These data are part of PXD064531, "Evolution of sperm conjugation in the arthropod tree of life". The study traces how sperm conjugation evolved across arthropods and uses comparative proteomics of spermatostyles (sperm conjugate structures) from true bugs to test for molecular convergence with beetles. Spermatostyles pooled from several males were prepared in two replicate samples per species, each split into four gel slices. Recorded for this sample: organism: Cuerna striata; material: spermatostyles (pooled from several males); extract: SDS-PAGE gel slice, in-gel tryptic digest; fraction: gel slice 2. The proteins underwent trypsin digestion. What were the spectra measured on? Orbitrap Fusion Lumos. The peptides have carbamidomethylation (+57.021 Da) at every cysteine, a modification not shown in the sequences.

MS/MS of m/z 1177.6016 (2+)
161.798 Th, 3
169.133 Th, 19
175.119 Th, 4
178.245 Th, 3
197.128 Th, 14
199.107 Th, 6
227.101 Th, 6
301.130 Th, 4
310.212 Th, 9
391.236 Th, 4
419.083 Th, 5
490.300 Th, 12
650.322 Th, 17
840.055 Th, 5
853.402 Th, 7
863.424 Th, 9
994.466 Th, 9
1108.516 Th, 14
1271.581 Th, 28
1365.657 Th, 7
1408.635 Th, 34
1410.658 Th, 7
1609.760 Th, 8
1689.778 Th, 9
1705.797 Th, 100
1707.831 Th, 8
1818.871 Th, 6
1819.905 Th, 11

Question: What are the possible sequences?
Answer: EPIPVLPTVHYNMGGVPTNYR
How sure: 0.99

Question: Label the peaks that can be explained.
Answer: y1+ = 175.12, y5+ = 650.32, y8+ = 863.42, y9+ = 994.47, y10+ = 1108.52, y11+ = 1271.58, y12+ = 1408.64, y15+ = 1705.80, y15++ = 853.40, y16+ = 1818.87, b2+ = 227.10, a2+ = 199.11, int PV-CO = 169.13, int PV = 197.13, int HY = 301.13, int IPV = 310.21

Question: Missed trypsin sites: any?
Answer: Missed sites: 0.

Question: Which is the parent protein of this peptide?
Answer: succinate dehydrogenase (g.39763, A0A1B6EQ31, Cuerna arida), residues 111 to 131; number of other genes with the same peptide: 1.

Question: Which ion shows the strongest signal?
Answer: The signal at m/z 1705.797 corresponds to y15+, namely the last 15 residues (PTVHYNMGGVPTNYR), charge 1+.

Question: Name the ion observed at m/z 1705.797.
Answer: It is y15+ at m/z 1705.797: the last 15 residues (PTVHYNMGGVPTNYR), charge 1+.